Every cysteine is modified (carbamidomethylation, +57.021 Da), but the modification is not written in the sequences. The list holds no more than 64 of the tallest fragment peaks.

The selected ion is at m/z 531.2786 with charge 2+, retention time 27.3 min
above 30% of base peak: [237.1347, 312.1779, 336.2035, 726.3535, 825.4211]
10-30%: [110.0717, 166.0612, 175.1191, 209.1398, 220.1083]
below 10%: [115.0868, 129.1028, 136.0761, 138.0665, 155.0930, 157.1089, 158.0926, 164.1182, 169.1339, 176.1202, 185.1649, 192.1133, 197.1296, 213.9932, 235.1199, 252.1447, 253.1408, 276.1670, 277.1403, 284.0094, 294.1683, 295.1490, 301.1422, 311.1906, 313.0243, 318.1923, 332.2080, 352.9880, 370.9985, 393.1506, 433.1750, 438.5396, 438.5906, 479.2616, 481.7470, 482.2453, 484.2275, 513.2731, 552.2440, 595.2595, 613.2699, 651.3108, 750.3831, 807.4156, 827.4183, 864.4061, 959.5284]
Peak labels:
110.07 H immonium
157.11 y1-H2O+
158.09 y1-NH3+
175.12 y1+
176.12 y1+ isotope
209.14 a2+
237.13 b2+
294.17 y2-H2O+
295.15 y2-NH3+
312.18 y2+
318.19 b3-H2O+
336.20 b3+
479.26 internal HVIE
481.75 y8++
484.23 y4+
595.26 y5-H2O+
613.27 y5+
726.35 y6+
750.38 b7+
807.42 y7-H2O+
825.42 y7+
Call: VHVIEGDHR
Estimated probability: 99%
Monoisotopic mass: 1060.5414 Da; Explained intensity: 74%

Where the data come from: The sample originates from Homo sapiens. For these spectra the fragmentation method was HCD.